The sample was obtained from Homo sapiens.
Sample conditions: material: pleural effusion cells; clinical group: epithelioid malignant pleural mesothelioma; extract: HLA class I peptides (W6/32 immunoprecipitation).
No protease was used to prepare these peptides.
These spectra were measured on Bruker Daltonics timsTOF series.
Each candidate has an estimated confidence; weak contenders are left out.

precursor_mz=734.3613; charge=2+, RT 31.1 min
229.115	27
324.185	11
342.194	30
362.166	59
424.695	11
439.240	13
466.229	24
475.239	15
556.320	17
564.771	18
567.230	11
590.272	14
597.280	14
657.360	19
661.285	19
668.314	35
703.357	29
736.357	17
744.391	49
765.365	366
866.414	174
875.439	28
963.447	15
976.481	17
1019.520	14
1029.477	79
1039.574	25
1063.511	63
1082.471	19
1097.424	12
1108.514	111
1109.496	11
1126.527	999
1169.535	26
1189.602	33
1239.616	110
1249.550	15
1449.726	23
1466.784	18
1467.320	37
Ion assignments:
229.115 b2
324.185 b3-H2O
342.194 b3
362.166 PYT internal
424.695 y7-H2O++
439.240 b4
466.229 y3
597.280 y4
668.314 y5
703.357 b6
765.365 y6
866.414 y7
1029.477 y8
1108.514 y9-H2O
1109.496 y9-NH3
1126.527 y9
1239.616 y10
Ranking:
* EVIPYTPAMQRY (very strong)
Mods: none
Monoisotopic mass: 1466.7228 Da
Mass error: -10.0 ppm
Cleavages seen: 8 of 11
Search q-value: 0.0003
From protein: Heme oxygenase 1 (HMOX1, P09601)
Protein positions: 103-114
Residues the ladder does not order: E1-V2, Q10-Y12